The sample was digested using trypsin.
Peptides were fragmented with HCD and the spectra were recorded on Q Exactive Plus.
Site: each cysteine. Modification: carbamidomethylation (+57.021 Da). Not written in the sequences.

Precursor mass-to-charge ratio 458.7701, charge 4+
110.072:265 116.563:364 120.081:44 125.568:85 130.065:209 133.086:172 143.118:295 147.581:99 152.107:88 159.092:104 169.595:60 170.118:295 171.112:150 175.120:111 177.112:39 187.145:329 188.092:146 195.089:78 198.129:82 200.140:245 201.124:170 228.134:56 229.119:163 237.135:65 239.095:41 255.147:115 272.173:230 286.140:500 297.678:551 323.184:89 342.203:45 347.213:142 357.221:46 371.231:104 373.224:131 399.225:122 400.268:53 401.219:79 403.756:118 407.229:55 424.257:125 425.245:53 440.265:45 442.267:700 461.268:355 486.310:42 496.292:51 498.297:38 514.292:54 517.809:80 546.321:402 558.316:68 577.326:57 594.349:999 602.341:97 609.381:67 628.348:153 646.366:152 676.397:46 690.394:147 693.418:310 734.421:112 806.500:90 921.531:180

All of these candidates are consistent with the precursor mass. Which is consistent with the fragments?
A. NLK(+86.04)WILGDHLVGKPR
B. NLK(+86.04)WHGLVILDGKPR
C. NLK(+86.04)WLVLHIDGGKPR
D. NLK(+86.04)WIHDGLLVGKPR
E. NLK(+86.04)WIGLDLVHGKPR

Answer: E
Number of matched b and y ions: 11 for A, 6 for B, 7 for C, 7 for D and 16 for E.

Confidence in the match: 0.90
Peak assignments:
- Imm-H, 110.072
- IG-CO internal, 143.118
- Imm-W, 159.092
- IG internal, 171.112
- y1, 175.120
- HG internal, 195.089
- a2, 200.140
- LD-CO internal, 201.124
- b2, 228.134
- LD internal, 229.119
- VH internal, 237.135
- y2-NH3, 255.147
- y2, 272.173
- GLD internal, 286.140
- y5²⁺, 297.678
- HGK internal, 323.184
- LDL internal, 342.203
- y6²⁺, 347.213
- K(+86.04)W-CO internal, 373.224
- IGLD internal, 399.225
- y3, 400.268
- K(+86.04)W internal, 401.219
- y7²⁺, 403.756
- b3-H2O, 424.257
- b3-NH3, 425.245
- y4-NH3, 440.265
- b3, 442.267
- y8²⁺, 461.268
- y9²⁺, 517.809
- y10²⁺, 546.321
- y5-NH3, 577.326
- y5, 594.349
- b4, 628.348
- y6-NH3, 676.397
- y6, 693.418
- y7, 806.500
- y8, 921.531